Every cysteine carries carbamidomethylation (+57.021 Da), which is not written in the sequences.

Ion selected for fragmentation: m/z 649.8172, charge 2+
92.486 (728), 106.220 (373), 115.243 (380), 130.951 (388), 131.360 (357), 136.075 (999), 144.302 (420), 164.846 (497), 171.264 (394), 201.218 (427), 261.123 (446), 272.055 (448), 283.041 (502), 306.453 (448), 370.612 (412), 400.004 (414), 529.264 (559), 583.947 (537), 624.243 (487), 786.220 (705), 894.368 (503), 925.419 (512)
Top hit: YPIFEGQETSK - 0.60
Interpreted peaks: {"immonium Y": 136.075, "y8": 925.419, "b2": 261.123}

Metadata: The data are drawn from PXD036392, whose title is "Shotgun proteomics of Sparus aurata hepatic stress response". This one is from Sparus aurata. Conditions of this sample: material: liver; trial: net handling; time: 45 days. Digestion: trypsin. Measured on Q Exactive.